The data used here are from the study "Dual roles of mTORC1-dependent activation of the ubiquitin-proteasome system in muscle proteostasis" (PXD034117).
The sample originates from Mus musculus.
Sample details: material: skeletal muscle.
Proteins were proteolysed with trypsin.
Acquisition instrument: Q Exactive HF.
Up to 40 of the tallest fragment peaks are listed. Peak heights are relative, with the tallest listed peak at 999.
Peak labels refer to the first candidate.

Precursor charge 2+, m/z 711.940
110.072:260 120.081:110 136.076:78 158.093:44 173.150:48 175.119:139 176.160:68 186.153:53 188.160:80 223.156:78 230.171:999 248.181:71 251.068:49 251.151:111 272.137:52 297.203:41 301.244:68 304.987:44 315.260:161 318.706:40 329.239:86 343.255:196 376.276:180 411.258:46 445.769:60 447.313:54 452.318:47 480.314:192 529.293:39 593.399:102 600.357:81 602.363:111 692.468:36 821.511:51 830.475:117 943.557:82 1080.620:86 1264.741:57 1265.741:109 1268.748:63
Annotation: immonium H (110.07); y1-NH3 (158.09); y1 (175.12); int. HL-CO (223.16); tag ion (230.17); int. HL (251.15); y2-NH3 (272.14); a1 (315.26); b1 (343.26); b5++ (411.26); b6-H2O++ (445.77); a2 (452.32); b2 (480.31); b3 (593.40); y5 (602.36); b4 (692.47); b5 (821.51); y7 (830.48); y8 (943.56); y9 (1080.62)
Shortlist: {"[+229.1629]-LHLVESLLNR": "almost certain"}
Molecular formula: C61[13C]4H112N17[15N]O17
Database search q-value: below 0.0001
Taxon: Mus musculus
Measured neutral mass: 1421.865 Da
Order taken from the database: S6-N9